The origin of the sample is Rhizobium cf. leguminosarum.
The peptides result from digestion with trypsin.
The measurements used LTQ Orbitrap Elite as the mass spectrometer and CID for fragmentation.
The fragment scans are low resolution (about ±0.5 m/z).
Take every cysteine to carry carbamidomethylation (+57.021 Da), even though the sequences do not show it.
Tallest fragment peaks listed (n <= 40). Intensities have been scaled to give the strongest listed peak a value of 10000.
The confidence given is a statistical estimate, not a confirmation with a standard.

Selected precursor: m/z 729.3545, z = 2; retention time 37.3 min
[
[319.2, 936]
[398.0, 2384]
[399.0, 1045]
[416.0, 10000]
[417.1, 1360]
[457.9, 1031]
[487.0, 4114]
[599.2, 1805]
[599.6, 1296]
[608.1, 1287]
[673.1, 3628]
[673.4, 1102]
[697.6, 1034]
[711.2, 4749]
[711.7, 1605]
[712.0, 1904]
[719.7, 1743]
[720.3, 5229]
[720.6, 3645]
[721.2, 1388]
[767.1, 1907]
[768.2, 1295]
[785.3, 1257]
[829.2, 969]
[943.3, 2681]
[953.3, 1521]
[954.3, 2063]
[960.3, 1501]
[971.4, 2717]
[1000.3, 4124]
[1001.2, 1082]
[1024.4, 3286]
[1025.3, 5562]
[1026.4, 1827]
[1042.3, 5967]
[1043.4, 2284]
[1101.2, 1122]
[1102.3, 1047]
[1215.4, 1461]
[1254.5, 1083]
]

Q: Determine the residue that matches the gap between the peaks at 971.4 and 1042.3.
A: The gap comes to 70.9. The residue that fits is alanine (A), residue mass 71.0.

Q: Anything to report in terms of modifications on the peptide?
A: No, none to report.

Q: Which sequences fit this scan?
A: IENTGGGGVWAPDGK
P(correct): 0.99

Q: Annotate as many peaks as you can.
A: 319.2: y3, 398.0: y4-H2O, 416.0: y4, 417.1: y4+i, 457.9: b4, 487.0: y5, 599.2: y13-H2O^2, 608.1: y13^2, 673.1: y6, 720.3: precursor-H2O^2, 767.1: b9-H2O, 785.3: b9, 829.2: y8, 943.3: y10, 953.3: b10-H2O, 954.3: b10-NH3, 971.4: b10, 1000.3: y11, 1001.2: y11+i, 1024.4: b11-H2O, 1025.3: b11-NH3, 1026.4: b11-NH3+i, 1042.3: b11, 1043.4: b11+i, 1101.2: y12, 1215.4: y13, 1254.5: b13

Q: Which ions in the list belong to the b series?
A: b4, b9, b10, b11 and b13.

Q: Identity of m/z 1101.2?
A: m/z: 1101.2 | Ion: y12 | Description: the last 12 residues (TGGGGVWAPDGK), charge 1+